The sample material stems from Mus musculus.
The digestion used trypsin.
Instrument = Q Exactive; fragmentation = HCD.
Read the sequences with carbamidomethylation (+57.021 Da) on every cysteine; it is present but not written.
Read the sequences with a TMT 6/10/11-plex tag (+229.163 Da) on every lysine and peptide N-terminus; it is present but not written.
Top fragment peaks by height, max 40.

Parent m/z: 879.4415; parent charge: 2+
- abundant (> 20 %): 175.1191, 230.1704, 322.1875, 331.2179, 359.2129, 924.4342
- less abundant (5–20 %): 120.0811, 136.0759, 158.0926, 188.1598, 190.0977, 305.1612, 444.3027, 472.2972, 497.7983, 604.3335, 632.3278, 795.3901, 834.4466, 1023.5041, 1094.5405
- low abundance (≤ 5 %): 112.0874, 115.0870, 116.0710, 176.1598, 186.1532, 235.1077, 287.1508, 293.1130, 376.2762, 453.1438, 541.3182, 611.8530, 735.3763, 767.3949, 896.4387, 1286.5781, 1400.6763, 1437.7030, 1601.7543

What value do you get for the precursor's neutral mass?
1756.868 Da; that is (m/z − 1.00728) times 2.

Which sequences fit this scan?
EICYEVALNDFR, 0.99

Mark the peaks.
ion	m/z
imm(R-17)	112.0874
imm(F)	120.0811
imm(Y)	136.0759
y1-17	158.0926
y1	175.1191
intact tag	230.1704
int(YE)	293.1130
y2-17	305.1612
y2	322.1875
a1	331.2179
b1	359.2129
a2	444.3027
int(CYE)	453.1438
b2	472.2972
a3	604.3335
b3	632.3278
y6	735.3763
a4	767.3949
b4	795.3901
y7	834.4466
a5	896.4387
b5	924.4342
b6	1023.5041
b7	1094.5405
y10	1286.5781

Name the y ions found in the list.
y1, y2, y6, y7 and y10.